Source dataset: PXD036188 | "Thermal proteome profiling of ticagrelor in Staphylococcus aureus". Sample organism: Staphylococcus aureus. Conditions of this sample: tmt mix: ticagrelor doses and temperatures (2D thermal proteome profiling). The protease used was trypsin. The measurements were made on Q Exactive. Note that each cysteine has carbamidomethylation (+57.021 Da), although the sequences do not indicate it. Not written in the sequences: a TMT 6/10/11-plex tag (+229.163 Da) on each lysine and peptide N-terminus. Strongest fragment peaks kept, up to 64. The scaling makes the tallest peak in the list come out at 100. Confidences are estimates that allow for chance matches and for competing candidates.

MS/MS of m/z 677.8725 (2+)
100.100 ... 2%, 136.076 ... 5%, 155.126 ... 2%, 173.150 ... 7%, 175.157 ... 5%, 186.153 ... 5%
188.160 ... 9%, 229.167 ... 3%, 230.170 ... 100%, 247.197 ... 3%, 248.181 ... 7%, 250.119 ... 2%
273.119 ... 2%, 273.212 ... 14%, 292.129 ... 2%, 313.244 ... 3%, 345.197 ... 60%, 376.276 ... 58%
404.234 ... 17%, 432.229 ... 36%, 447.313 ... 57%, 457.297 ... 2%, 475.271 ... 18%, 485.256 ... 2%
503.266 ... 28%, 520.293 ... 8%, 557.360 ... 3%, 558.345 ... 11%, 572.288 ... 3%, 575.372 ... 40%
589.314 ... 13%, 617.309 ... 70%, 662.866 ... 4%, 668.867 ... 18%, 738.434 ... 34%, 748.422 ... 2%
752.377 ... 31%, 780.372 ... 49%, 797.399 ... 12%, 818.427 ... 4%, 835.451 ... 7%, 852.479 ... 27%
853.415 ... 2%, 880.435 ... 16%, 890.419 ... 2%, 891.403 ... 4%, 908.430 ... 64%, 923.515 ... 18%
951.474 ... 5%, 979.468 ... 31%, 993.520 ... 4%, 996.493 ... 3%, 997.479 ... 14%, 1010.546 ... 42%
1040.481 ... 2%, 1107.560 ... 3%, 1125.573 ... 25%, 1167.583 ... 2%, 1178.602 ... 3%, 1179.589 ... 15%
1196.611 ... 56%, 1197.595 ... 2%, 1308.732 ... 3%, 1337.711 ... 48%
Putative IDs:
- DSANYQAK, probability 99%
Mods: only the fixed ones; Chemical formula: C53[13C]8H97N13[15N]2O19; Calculated monoisotopic mass: 1353.7294 Da; Explained intensity: 76%; Bonds covered: 7 of 7; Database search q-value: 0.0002; From protein: Lipoteichoic acid synthase (ltaS, Q99VQ4); Protein positions: 394-401; Neutral mass: 1353.730 Da; Residues the ladder does not order: none
Fragment annotation:
- y1, 376.276
- y2, 447.313
- y3, 575.372
- y4, 738.434
- y5, 852.479
- y6, 923.515
- y7, 1010.546
- b1, 345.197
- b2, 432.229
- b3, 503.266
- b4, 617.309
- b5, 780.372
- b6, 908.430
- b7, 979.468
- y3-H2O, 557.360
- y3-NH3, 558.345
- y5-NH3, 835.451
- y7-NH3, 993.520
- b3-H2O, 485.256
- b6-H2O, 890.419
- b6-NH3, 891.403
- a2, 404.234
- a3, 475.271
- a4, 589.314
- a5, 752.377
- a6, 880.435
- a7, 951.474
- prec-H2O++, 668.867
- internal SAN, 273.119
- internal YQ, 292.129
- immonium Y, 136.076
- cleaved tag, 230.170